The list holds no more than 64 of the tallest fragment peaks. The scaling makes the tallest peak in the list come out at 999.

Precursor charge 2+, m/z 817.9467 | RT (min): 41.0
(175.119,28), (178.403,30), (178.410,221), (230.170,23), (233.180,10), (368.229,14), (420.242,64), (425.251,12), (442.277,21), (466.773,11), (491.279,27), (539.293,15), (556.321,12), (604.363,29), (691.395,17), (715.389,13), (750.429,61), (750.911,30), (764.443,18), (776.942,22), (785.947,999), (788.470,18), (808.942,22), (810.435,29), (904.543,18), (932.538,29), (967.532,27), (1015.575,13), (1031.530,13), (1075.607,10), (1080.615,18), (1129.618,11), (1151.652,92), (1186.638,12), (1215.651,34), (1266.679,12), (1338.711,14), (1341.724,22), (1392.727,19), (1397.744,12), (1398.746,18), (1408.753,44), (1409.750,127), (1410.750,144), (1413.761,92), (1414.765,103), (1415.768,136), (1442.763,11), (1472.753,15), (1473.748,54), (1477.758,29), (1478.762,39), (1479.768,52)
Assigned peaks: 175.119: y1 +R, 442.277: y4 +GPI, 556.321: y5 +N, 1031.530: y9, 1215.651: y11 +AL, 420.242: b1 +[TMTpro]-D, 491.279: b2 +A, 604.363: b3 +L, 691.395: b4 +S, 932.538: b6 +QL, 368.229: y3-NH3, 425.251: y4-NH3, 539.293: y5-NH3, 967.532: y9-CH4SO, 1080.615: y10-CH4SO, 1151.652: y11-CH4SO, 1015.575: b7-CH4SO, 1129.618: b8-CH4SO, 1186.638: b9-CH4SO, 1442.763: b11-H2O, 904.543: a6, 785.947: parent-CH4SO^2+, 808.942: parent-H2O^2+
Best match: [TMTpro]-DALSQLM[Oxidation]NGPIR [strong, 90%]
Formula: C63[13C]7H120N18[15N]2O22S
Monoisotopic mass: 1633.8782 Da
Precursor error: +0.4 ppm
Matched intensity: 52%
Bonds covered: 8 of 11
Protein: Retinoid-inducible serine carboxypeptidase (SCPEP1, Q9HB40)
Residues: 307-318
Species: Homo sapiens

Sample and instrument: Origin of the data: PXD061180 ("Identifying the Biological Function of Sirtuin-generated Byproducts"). Origin (species): Homo sapiens. Sample details: strain: HCT116; material: cell lysate; extract: soluble fraction after 48-58 °C heat gradient; multiplexed treatments: water control, O-acetyl-ADP-ribose, ADP-ribose, nicotinamide, NAD, AMP (1 mM each). Proteolytic enzyme: trypsin. The peptide ions were fragmented by HCD; the mass spectrometer was Orbitrap Fusion Lumos.